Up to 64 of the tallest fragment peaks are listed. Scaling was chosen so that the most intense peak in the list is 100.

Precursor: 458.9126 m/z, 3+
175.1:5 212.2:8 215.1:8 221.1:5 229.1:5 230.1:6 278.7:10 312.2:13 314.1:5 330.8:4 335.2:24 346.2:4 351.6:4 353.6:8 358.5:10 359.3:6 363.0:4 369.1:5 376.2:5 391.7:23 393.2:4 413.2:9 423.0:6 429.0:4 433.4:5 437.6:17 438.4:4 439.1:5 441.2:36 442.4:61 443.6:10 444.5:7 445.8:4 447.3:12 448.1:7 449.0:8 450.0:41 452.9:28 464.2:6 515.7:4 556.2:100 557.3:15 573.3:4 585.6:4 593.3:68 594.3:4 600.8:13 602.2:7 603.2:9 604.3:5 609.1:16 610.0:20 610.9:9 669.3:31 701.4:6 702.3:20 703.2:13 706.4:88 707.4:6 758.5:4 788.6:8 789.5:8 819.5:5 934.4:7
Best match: (tmt)-YAELLDEHR
Certainty: confident
Could also be: none
Matched intensity: 54%
Source protein: Beta-taxilin (TXLNB, Q8N3L3)
Residues: 169-177
Protein's organism: Homo sapiens
Observed mass: 1373.716 Da
Fragment assignments: 175.1 -> y(1) | 221.1 -> y(3)^2 | 278.7 -> y(4)^2 | 312.2 -> y(2) | 335.2 -> y(5)^2 | 391.7 -> y(6)^2 | 393.2 -> b(1) | 441.2 -> y(3) | 452.9 -> precursor-18^3 | 464.2 -> b(2) | 556.2 -> y(4) | 557.3 -> y(4) isotope | 593.3 -> b(3) | 594.3 -> b(3) isotope | 600.8 -> b(8)^2 | 669.3 -> y(5) | 706.4 -> b(4) | 707.4 -> b(4) isotope | 819.5 -> b(5) | 934.4 -> b(6)

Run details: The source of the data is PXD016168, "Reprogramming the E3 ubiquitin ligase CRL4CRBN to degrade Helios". The sample analysed here came from Homo sapiens. The sample: run type: fraction series; strain: Jurkat; material: cells; health: T-cell acute lymphoblastic leukemia cell line; time: 4 hours; tmt channels: vehicle (DMSO) x3, ALV1 1 µM, ALV2 1 µM; fraction: 3. Digest: trypsin. The instrument was Orbitrap Fusion Lumos, and the fragmentation method was CID. Fragment m/z values are accurate only to about 0.5.